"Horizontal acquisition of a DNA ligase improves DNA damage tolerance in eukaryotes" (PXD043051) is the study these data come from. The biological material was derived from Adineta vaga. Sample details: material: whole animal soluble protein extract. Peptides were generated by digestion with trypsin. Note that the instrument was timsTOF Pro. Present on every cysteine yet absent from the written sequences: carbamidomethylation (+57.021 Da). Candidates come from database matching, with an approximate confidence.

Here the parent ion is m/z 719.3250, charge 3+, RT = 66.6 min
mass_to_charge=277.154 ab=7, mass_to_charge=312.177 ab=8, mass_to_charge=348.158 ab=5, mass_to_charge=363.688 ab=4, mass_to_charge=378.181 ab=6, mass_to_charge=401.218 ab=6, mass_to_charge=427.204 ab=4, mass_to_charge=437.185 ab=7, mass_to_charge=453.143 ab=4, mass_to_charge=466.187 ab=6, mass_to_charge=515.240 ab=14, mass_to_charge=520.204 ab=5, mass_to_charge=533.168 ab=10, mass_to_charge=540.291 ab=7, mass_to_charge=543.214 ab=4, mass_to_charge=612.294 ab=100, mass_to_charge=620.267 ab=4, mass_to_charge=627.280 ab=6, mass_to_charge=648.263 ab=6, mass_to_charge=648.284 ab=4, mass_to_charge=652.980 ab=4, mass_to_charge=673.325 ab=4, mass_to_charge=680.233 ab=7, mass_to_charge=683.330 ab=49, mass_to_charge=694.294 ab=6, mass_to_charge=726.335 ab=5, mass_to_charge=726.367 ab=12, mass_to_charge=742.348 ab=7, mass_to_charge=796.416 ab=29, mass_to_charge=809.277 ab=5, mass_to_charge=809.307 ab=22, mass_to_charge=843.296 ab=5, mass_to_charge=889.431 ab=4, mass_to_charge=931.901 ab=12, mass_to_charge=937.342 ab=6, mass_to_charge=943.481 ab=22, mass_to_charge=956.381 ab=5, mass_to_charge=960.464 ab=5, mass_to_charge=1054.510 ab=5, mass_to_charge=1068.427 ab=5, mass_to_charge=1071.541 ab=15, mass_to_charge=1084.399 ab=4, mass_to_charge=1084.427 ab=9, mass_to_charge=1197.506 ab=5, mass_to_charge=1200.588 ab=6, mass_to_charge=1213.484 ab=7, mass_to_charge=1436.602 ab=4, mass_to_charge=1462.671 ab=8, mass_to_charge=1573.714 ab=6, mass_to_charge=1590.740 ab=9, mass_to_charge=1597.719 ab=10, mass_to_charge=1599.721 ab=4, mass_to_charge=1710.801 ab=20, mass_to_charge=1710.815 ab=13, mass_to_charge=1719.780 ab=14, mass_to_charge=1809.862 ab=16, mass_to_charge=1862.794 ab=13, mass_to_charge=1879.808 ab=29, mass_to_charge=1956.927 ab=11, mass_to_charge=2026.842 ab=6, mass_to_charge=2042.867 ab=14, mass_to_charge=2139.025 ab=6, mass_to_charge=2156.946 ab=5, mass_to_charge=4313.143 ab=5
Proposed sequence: LYCEQDFEQFLAPHCAK
Confidence in the match: almost certain, 99%
Alternative assignments: none
Formula: C96H138N24O29S2; Theoretical neutral mass: 2154.9503 Da; Precursor mass error: +1.3 ppm; Matched intensity: 65%; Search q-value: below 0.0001; Measured neutral mass: 2154.953 Da; Stretches of unproven order: C15-K17
Ion assignments:
277.154,b2
378.181,y3
437.185,b3
453.143,internal YCE
466.187,internal APHC
515.240,y4
520.204,internal EQDF
533.168,internal CEQD
612.294,y5
627.280,y15^3+
683.330,y6
694.294,b5
796.416,y7
809.307,b6
931.901,y15-NH3^2+
943.481,y8
956.381,b7
1054.510,y9-NH3
1071.541,y9
1200.588,y10
1213.484,b9
1462.671,y12
1573.714,y13-NH3
1590.740,y13
1719.780,y14
1862.794,y15-NH3
1879.808,y15
2042.867,y16